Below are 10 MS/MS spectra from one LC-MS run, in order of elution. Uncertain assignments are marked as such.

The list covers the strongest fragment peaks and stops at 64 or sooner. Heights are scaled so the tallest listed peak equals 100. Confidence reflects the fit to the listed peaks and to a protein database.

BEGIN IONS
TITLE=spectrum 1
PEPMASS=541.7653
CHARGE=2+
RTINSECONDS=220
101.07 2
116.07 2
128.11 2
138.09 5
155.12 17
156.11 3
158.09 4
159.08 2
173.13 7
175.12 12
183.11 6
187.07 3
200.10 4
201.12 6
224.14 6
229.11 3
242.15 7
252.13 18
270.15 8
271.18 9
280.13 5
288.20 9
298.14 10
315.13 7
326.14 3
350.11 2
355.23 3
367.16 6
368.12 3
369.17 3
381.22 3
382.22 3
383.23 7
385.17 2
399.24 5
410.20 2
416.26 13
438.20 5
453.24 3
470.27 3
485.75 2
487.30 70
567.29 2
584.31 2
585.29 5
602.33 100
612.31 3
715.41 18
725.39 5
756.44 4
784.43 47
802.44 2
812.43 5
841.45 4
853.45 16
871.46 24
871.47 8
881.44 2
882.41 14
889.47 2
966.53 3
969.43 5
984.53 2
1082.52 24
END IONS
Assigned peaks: 175.12 (y1), 288.20 (y2), 416.26 (y3), 487.30 (y4), 602.33 (y5), 715.41 (y6), 882.41 (y7), 969.43 (y8), 201.12 (b2), 368.12 (b3), 158.09 (y1-NH3), 271.18 (y2-NH3), 399.24 (y3-NH3), 470.27 (y4-NH3), 584.31 (y5-H2O), 585.29 (y5-NH3), 784.43 (y7-H3PO4), 871.47 (y8-H3PO4), 183.11 (b2-H2O), 270.15 (b3-H3PO4), 350.11 (b3-H2O), 383.23 (b4-H3PO4), 173.13 (a2), 1082.52 (precursor), 187.07 (internal DA), 200.10 (internal AQ), 242.15 (internal QL), 315.13 (internal DAQ)
Assignment: LSS(+79.97)IDAQLR - 98%
Share of listed intensity explained: 69%
Measured neutral mass: 1081.516 Da
Residues whose order the peaks leave open: none

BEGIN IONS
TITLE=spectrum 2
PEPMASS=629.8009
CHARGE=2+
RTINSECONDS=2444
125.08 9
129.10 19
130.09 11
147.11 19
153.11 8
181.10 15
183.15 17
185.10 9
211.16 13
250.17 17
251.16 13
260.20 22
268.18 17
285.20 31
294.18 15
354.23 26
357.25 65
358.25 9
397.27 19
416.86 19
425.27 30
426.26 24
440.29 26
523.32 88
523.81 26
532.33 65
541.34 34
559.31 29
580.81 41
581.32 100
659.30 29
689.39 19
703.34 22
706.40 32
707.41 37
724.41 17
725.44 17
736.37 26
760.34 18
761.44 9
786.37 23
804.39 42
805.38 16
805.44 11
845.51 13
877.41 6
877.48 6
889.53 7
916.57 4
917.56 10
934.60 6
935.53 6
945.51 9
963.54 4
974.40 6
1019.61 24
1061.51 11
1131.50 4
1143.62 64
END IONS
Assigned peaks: 147.11 (y1), 260.20 (y2), 357.25 (y3), 736.37 (y6), 974.40 (y8), 285.20 (b2), 129.10 (y1-H2O), 130.09 (y1-NH3), 440.29 (y4-H3PO4), 541.34 (y5-H3PO4), 268.18 (b2-NH3), 354.23 (b3-H3PO4), 425.27 (b4-H3PO4), 703.34 (b6-H2O), 804.39 (b7-H3PO4), 580.81 (precursor-H3PO4 2+)
Assignment: KRS(+79.97)APTT(+79.97)PIK - 90%; alternatively KRS(+79.97)APT(+79.97)TPIK - 10%
These differ only in where the modification sits.
Share of listed intensity explained: 33%
Measured neutral mass: 1257.587 Da
Residues whose order the peaks leave open: K1-R2, S3-A4, P5-T7

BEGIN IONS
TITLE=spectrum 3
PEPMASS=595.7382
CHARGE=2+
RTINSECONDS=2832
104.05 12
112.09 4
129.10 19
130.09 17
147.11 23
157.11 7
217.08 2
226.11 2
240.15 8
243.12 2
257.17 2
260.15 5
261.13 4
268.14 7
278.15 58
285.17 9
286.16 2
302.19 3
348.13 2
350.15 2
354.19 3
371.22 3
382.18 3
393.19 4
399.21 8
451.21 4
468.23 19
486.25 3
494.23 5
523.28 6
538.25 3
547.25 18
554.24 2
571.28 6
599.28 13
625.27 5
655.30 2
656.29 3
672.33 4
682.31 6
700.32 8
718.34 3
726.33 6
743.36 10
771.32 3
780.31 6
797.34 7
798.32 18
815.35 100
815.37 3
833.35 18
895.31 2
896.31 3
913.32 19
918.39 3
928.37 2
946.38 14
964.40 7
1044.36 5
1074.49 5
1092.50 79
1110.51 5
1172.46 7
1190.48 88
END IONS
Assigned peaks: 147.11 (y1), 278.15 (y2), 393.19 (y3), 494.23 (y4), 625.27 (y5), 285.17 (b2), 399.21 (b3), 913.32 (b7), 1044.36 (b8), 129.10 (y1-H2O), 130.09 (y1-NH3), 260.15 (y2-H2O), 268.14 (b2-NH3), 382.18 (b3-NH3), 468.23 (b4-H3PO4), 599.28 (b5-H3PO4), 700.32 (b6-H3PO4), 815.35 (b7-H3PO4), 895.31 (b7-H2O), 896.31 (b7-NH3), 946.38 (b8-H3PO4), 257.17 (a2), 371.22 (a3), 1190.48 (precursor), 217.08 (internal TD), 104.05 (immonium M), 112.09 (immonium R-NH3)
Assignment: RQNS(+79.97)MTDMK - 99%
Share of listed intensity explained: 63%
Measured neutral mass: 1189.462 Da
Residues whose order the peaks leave open: R1-Q2

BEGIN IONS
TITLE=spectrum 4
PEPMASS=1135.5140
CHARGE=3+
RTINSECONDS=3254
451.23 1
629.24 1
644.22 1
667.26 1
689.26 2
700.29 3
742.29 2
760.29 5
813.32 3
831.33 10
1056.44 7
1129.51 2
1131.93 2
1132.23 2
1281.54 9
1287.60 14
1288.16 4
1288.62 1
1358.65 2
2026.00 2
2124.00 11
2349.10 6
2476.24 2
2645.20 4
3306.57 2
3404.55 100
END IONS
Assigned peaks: 2124.00 (y19), 2349.10 (y22), 1287.60 (y24 2+), 2645.20 (y25), 1358.65 (y26 2+), 689.26 (b7), 760.29 (b8), 831.33 (b9), 1056.44 (b11), 1281.54 (b14), 2026.00 (y19-H3PO4), 2476.24 (y24-H3PO4), 742.29 (b8-H2O), 813.32 (b9-H2O), 1129.51 (precursor-H2O 3+), 451.23 (internal PQPGA)
Assignment: AMDGQDAAAPQPGAPPPHPSS(+79.97)PLTQQAMELEGK - 40%; alternatively AMDGQDAAAPQPGAPPPHPSSPLT(+79.97)QQAMELEGK - 10%; alternatively AMDGQDAAAPQPGAPPPHPS(+79.97)SPLTQQAMELEGK - 10%
These differ only in where the modification sits.
Measured neutral mass: 3403.520 Da

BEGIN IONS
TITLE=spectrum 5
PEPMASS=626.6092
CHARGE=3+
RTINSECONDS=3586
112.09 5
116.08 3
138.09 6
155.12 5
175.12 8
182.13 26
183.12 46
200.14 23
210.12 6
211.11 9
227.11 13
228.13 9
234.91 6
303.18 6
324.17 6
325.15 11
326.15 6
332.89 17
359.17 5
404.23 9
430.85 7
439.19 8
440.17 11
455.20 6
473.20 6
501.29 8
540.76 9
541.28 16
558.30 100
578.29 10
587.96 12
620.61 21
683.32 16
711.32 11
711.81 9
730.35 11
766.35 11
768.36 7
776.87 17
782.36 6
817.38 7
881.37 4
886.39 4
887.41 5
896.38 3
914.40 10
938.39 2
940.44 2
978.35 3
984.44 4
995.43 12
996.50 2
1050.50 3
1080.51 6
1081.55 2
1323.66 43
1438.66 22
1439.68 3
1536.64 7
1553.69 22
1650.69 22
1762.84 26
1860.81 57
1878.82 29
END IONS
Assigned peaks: 175.12 (y1), 303.18 (y2), 501.29 (y4), 558.30 (y5), 730.35 (y7), 817.38 (y8), 711.32 (y13 2+), 1536.64 (y14), 1650.69 (y15), 228.13 (b2), 541.28 (y5-NH3), 886.39 (y9-H3PO4), 1080.51 (y11-H3PO4), 540.76 (y11-H3PO4 2+), 1323.66 (y13-H3PO4), 1438.66 (y14-H3PO4), 776.87 (y15-H3PO4 2+), 210.12 (b2-H2O), 211.11 (b2-NH3), 324.17 (b3-H2O), 325.15 (b3-NH3), 439.19 (b4-H2O), 440.17 (b4-NH3), 683.32 (b6-NH3), 1050.50 (b10-H3PO4), 200.14 (a2), 620.61 (precursor-H2O 3+), 359.17 (internal DSR)
Assignment: QVNDSRPPS(+79.97)SGDGPTQR - 90%
Share of listed intensity explained: 51%
Measured neutral mass: 1876.806 Da
Residues whose order the peaks leave open: Q1-V2, S5-S9, G11-D12, P14-T15

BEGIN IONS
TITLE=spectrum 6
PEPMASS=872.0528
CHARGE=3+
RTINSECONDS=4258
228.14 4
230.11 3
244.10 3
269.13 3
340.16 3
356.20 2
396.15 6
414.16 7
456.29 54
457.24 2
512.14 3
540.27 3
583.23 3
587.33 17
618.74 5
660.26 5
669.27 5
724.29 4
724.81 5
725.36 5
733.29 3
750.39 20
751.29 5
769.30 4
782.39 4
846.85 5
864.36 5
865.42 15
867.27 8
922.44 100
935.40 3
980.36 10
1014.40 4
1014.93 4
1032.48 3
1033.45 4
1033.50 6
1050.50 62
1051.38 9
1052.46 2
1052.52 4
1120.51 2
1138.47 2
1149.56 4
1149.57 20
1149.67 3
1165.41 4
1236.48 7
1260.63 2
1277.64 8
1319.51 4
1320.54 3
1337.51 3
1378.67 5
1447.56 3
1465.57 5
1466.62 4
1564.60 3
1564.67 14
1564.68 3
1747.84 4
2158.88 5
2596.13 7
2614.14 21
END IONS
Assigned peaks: 456.29 (y4), 587.33 (y5), 750.39 (y6), 865.42 (y7), 922.44 (y8), 1050.50 (y9), 1149.57 (y10), 1277.64 (y11), 1378.67 (y12), 725.36 (y13 2+), 782.39 (y14 2+), 244.10 (b3), 512.14 (b5), 867.27 (b8), 980.36 (b9), 1051.38 (b10), 1236.48 (b12), 1337.51 (b13), 1465.57 (b14), 1564.67 (b15), 2158.88 (b20), 1032.48 (y9-H2O), 1260.63 (y11-NH3), 414.16 (b5-H3PO4), 769.30 (b8-H3PO4), 1319.51 (b13-H2O), 1447.56 (b14-H2O), 2614.14 (precursor), 230.11 (internal TQ), 457.24 (internal TQVQ), 540.27 (internal PEELA)
Assignment: AGDST(+79.97)PEELANATQVQGDYMPIAR - 60%; alternatively AGDS(+79.97)TPEELANATQVQGDYMPIAR - 40%
These differ only in where the modification sits.
Measured neutral mass: 2613.137 Da

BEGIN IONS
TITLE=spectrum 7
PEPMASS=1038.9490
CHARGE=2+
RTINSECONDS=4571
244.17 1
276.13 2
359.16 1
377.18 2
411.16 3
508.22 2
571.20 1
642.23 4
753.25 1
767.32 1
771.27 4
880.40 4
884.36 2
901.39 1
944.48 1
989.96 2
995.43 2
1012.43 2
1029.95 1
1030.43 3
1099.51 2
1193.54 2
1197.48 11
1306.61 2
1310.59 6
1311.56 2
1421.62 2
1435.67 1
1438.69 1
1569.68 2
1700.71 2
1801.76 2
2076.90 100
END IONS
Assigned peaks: 244.17 (y2), 411.16 (y3), 571.20 (y4), 642.23 (y5), 771.27 (y6), 884.36 (y7), 1012.43 (y8), 1197.48 (y10), 1310.59 (y11), 1569.68 (y13), 1700.71 (y14), 1801.76 (y15), 901.39 (y15 2+), 276.13 (b2), 377.18 (b3), 508.22 (b4), 767.32 (b6), 880.40 (b7), 1193.54 (b10), 1306.61 (b11), 1435.67 (b12), 753.25 (y6-H2O), 1099.51 (y10-H3PO4), 1421.62 (y12-NH3), 359.16 (b3-H2O), 989.96 (precursor-H3PO4 2+), 1029.95 (precursor-H2O 2+), 1030.43 (precursor-NH3 2+), 2076.90 (precursor)
Assignment: FQTMMQLGQQIEAC(+57.02)S(+79.97)PK - 99%
Share of listed intensity explained: 97%
Measured neutral mass: 2075.883 Da
Residues whose order the peaks leave open: F1-Q2, M5-Q6, G8-Q9, P16-K17

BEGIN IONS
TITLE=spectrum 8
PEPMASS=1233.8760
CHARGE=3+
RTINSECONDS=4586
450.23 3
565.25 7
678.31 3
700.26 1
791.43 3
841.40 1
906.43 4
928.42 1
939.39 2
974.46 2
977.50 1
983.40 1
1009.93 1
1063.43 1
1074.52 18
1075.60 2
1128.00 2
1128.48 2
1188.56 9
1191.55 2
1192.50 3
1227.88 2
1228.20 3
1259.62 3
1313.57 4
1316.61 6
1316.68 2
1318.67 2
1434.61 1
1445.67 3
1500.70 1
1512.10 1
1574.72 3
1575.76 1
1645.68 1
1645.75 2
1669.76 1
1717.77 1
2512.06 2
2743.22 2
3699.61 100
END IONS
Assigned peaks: 450.23 (y4), 565.25 (y5), 791.43 (y7), 906.43 (y8), 1074.52 (y10), 1188.56 (y11), 1259.62 (y12), 1316.61 (y13), 1445.67 (y14), 1574.72 (y15), 1645.75 (y16), 2743.22 (y27), 1500.70 (y30 2+), 700.26 (b7), 1434.61 (b15), 1128.00 (b23 2+), 1192.50 (b24 2+), 2512.06 (b26), 1313.57 (b27 2+), 939.39 (b10-H2O), 983.40 (b20-H2O 2+), 1227.88 (precursor-H2O 3+), 1228.20 (precursor-NH3 3+), 3699.61 (precursor)
Assignment: TTSS(+79.97)TAAGTVPHDGAFETTAAAEEGANPADLLDSTDK - 25%; alternatively TTS(+79.97)STAAGTVPHDGAFETTAAAEEGANPADLLDSTDK - 20%; alternatively TTSST(+79.97)AAGTVPHDGAFETTAAAEEGANPADLLDSTDK - 15%; alternatively TT(+79.97)SSTAAGTVPHDGAFETTAAAEEGANPADLLDSTDK - 10%
These differ only in where the modification sits.
Measured neutral mass: 3698.606 Da

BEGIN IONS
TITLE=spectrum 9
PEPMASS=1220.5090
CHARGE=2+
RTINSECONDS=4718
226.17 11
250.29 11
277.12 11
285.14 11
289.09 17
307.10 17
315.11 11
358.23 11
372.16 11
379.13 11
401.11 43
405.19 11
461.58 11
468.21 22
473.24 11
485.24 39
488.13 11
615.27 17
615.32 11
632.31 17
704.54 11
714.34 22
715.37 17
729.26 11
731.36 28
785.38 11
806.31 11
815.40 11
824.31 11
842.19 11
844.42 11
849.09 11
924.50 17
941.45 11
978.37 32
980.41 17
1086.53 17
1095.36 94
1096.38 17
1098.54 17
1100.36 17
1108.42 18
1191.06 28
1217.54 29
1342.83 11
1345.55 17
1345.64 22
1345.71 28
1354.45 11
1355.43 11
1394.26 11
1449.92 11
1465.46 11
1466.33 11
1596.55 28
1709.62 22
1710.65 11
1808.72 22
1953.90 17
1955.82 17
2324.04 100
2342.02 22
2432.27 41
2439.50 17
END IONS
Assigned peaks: 488.13 (y4), 1095.36 (y9), 1354.45 (y11), 1596.55 (y13), 1709.62 (y14), 1808.72 (y15), 1955.82 (y16), 978.37 (y16 2+), 485.24 (b5), 632.31 (b6), 731.36 (b7), 1086.53 (b10), 1345.64 (b12), 1465.46 (y12-NH3), 468.21 (b5-NH3), 615.27 (b6-NH3), 714.34 (b7-NH3), 941.45 (b9-NH3)
Assignment: NLEGAFVLNQMQPEHDES(+79.97)SSQ - 30%; alternatively NLEGAFVLNQMQPEHDESS(+79.97)SQ - 30%; alternatively NLEGAFVLNQMQPEHDESSS(+79.97)Q - 30%
These differ only in where the modification sits.
Measured neutral mass: 2439.003 Da

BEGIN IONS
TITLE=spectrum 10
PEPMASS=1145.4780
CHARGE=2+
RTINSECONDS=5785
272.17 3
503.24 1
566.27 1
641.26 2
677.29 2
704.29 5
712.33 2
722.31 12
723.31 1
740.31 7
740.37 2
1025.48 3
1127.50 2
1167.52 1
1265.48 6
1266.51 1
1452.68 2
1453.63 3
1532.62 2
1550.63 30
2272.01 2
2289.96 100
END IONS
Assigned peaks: 272.17 (y2), 1265.48 (y10), 1550.63 (y13), 641.26 (b6), 1025.48 (b10), 1167.52 (y10-H3PO4), 1452.68 (y13-H3PO4), 1532.62 (y13-H2O), 722.31 (b7-H2O), 2289.96 (precursor)
Assignment: GFFDSSVPSTPMYNSSFS(+79.97)PR - 40%; alternatively GFFDSSVPSTPMYNSS(+79.97)FSPR - 10%; alternatively GFFDSSVPSTPMYNS(+79.97)SFSPR - 10%
These differ only in where the modification sits.
Measured neutral mass: 2288.941 Da

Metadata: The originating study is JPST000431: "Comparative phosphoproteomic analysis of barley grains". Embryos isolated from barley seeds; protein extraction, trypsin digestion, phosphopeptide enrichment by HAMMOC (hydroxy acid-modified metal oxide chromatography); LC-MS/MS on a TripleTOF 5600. Recorded for this sample: organism: Hordeum vulgare; material: seed embryo; extract: phosphopeptide enrichment (HAMMOC). Proteolysis: trypsin. MS instrument: TripleTOF 5600.